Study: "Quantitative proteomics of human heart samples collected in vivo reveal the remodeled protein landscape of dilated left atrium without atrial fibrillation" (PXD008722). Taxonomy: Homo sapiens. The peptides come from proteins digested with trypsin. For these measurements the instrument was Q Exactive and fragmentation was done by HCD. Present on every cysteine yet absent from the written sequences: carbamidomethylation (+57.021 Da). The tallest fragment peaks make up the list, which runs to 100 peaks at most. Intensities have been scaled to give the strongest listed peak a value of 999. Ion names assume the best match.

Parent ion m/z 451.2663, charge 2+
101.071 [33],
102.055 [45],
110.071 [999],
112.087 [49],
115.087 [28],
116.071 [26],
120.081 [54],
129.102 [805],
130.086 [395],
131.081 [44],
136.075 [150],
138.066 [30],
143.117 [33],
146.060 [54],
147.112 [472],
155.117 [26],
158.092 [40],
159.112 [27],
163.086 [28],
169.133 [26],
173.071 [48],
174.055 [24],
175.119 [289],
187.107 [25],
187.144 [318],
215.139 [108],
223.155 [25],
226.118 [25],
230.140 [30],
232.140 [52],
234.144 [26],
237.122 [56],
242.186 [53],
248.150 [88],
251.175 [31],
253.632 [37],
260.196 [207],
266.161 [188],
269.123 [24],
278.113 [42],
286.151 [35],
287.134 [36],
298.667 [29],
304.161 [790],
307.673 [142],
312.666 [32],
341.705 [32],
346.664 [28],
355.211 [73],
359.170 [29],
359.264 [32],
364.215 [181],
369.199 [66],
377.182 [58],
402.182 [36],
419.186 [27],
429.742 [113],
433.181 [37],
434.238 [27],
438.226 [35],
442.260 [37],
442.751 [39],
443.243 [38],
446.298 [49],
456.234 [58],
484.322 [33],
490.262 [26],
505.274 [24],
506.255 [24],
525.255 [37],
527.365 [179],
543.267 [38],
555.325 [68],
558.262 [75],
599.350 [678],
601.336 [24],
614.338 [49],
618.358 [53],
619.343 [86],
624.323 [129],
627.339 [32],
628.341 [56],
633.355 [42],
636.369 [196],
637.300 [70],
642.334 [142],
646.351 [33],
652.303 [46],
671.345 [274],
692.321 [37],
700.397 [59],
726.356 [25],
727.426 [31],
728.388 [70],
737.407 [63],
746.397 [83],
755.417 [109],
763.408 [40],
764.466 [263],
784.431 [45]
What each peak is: 147.112 y1 | 260.196 y2 | 359.264 y3 | 446.298 y4 | 636.369 y5 | 764.466 y6 | 266.161 b2 | 456.234 b3 | 543.267 b4 | 642.334 b5 | 755.417 b6 | 129.102 y1-H2O | 130.086 y1-NH3 | 242.186 y2-H2O | 215.139 y4-NH3 2+ | 618.358 y5-H2O | 619.343 y5-NH3 | 248.150 b2-H2O | 438.226 b3-H2O | 525.255 b4-H2O | 624.323 b5-H2O | 312.666 b5-H2O 2+ | 737.407 b6-H2O | 614.338 a5 | 727.426 a6 | 442.260 p-H2O 2+ | 442.751 p-NH3 2+ | 359.170 internal-W[Trp->Kynurenin]SV-H2O | 377.182 internal-W[Trp->Kynurenin]SV | 490.262 internal-W[Trp->Kynurenin]SVL | 505.274 internal-KW[Trp->Kynurenin]SV | 110.071 Imm-H
Suggested sequence: HKW[Trp->Kynurenin]SVLK
Reliability: very likely
Monoisotopic mass: 900.5181 Da
Mass error: -0.1 ppm
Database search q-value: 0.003
From protein: Cytochrome c1, heme protein, mitochondrial (CYC1, P08574)
Location: 309-315
Organism: Homo sapiens
Precursor neutral mass: 900.518 Da